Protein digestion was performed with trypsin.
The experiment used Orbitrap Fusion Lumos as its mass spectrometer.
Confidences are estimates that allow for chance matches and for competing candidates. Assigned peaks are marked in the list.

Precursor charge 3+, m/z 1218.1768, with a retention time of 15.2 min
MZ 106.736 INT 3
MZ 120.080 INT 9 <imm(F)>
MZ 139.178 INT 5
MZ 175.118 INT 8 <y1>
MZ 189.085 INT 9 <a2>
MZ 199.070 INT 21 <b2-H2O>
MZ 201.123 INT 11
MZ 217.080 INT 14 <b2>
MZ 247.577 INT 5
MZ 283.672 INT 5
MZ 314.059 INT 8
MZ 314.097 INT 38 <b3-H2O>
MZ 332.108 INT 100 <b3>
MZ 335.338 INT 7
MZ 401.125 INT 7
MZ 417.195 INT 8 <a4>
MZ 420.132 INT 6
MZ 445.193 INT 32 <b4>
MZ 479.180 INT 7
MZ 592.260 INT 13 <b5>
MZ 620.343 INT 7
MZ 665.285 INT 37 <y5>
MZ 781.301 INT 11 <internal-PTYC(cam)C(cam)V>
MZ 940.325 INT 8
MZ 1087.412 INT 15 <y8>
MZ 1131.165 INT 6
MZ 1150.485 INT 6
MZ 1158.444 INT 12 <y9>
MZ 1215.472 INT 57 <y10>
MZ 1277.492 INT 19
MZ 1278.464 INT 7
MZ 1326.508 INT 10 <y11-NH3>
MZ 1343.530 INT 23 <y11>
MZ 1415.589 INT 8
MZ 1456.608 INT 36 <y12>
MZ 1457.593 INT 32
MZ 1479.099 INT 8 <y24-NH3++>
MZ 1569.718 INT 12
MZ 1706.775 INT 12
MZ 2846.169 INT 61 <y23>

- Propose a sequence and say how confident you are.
  DTDLFSQPTYC(cam)C(cam)VC(cam)AQHILQGAFC(cam)DC(cam)C(cam)GLR
How sure: 99%

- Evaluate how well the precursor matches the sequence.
  Theoretical m/z 1218.1783; mass error -1.3 ppm.